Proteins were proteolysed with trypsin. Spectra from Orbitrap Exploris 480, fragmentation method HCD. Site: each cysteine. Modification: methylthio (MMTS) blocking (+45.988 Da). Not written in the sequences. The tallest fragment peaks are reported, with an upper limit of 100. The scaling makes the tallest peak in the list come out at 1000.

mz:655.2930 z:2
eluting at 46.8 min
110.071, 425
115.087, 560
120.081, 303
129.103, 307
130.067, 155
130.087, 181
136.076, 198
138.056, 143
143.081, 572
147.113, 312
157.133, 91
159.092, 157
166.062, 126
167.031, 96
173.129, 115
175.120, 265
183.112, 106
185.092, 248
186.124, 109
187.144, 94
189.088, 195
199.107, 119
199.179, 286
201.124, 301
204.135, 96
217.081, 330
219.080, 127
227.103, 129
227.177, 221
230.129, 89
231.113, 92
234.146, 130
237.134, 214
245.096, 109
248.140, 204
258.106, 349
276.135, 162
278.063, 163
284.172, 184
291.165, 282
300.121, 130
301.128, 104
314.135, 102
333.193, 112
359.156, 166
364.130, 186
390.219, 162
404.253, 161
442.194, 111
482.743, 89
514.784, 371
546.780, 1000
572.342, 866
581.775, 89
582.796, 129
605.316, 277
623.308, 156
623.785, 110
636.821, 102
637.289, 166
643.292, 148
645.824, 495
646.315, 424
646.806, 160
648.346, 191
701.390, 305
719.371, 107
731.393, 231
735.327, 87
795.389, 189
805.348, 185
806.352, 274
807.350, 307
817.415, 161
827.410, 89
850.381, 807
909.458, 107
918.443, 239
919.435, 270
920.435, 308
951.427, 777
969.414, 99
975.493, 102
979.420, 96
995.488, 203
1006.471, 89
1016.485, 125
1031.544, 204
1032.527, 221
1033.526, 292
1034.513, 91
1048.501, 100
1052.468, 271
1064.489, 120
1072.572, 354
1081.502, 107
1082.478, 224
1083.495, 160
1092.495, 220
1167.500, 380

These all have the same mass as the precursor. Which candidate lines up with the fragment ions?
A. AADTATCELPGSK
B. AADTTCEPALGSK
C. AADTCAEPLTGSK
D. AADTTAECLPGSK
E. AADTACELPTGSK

B, namely AADTTCEPALGSK. The b and y ion matches total 9 for A, 13 for B, 10 for C, 10 for D and 10 for E.

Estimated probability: 99%
Labelled peaks: 115.087 is a2; 129.103 is y1-H2O; 130.087 is y1-NH3; 143.081 is b2; 147.113 is y1; 234.146 is y2; 258.106 is b3; 291.165 is y3; 359.156 is b4; 404.253 is y4; 442.194 is b5-H2O; 572.342 is y6; 701.390 is y7; 850.381 is y8; 951.427 is y9; 1052.468 is y10; 1167.500 is y11